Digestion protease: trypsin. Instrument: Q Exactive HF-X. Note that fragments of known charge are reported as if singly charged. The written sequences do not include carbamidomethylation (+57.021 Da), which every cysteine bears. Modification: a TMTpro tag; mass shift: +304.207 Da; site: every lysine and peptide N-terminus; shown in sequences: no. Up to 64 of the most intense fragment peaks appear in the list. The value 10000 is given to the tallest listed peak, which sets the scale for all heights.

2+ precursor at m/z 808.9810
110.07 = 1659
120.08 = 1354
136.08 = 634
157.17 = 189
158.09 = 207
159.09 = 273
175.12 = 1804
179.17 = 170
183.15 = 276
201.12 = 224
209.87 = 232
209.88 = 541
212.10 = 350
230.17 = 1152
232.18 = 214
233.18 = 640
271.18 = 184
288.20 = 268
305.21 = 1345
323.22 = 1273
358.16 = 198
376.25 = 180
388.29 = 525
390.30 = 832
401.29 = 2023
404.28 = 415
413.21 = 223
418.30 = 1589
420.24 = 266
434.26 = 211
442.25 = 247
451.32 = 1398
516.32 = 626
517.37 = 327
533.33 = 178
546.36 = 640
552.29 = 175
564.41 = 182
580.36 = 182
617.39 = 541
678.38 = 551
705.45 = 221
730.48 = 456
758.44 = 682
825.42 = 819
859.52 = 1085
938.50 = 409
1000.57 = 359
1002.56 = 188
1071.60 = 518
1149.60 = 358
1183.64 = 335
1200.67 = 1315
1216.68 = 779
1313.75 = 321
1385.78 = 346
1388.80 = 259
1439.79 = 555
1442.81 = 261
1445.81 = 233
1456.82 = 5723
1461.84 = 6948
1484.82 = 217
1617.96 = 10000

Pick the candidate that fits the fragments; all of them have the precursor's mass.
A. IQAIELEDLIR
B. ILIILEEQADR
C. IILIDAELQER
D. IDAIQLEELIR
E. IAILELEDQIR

Option: A; peptide: IQAIELEDLIR.

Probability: 0.99
Identified fragments: 175.12 y1, 288.20 y2, 401.29 y3, 516.32 y4, 758.44 y6, 1000.57 y8, 1071.60 y9, 418.30 b1, 546.36 b2, 617.39 b3, 730.48 b4, 859.52 b5, 1216.68 b8, 158.09 y1-17, 271.18 y2-17, 390.30 a1, 358.16 int(LED), 305.21 whole tag